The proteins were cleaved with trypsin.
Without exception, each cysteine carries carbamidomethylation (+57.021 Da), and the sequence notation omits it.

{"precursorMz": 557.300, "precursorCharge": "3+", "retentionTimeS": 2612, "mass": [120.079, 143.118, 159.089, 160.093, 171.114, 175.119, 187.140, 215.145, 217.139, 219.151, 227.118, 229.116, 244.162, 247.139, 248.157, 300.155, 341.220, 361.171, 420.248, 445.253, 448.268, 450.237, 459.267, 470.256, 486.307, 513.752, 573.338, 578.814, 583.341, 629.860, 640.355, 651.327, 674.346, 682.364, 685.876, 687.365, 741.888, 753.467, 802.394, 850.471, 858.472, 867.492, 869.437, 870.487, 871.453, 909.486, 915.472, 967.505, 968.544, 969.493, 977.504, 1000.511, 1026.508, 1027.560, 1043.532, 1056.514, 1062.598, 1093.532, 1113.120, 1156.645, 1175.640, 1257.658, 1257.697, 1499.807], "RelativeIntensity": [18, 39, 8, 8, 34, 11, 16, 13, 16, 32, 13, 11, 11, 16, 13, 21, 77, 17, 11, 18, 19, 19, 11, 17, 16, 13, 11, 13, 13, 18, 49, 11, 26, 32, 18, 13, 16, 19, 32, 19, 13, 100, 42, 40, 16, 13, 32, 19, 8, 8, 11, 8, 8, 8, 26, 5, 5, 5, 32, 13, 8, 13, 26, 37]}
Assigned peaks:
| m/z | ion |
|---|---|
| 143.118 | a2 |
| 171.114 | b2 |
| 248.157 | y2 |
| 300.155 | b3 |
| 450.237 | y4 |
| 513.752 | y9-NH3(2+) |
| 578.814 | y10(2+) |
| 685.876 | y12(2+) |
| 741.888 | y13-NH3(2+) |
| 802.394 | y7 |
| 915.472 | y8 |
| 1026.508 | y9-NH3 |
| 1043.532 | y9 |
| 1257.658 | y11 |
| 1499.807 | y13 |
Sequence: GIELTLQIQSHMATK
Assignment confidence: 0.99
Elemental formula: C72H124N20O23S | Matched intensity: 26% | Precursor neutral mass: 1668.878 Da | Order not shown by the fragments: G1-I2, Q9-H11, M12-A13, T14-K15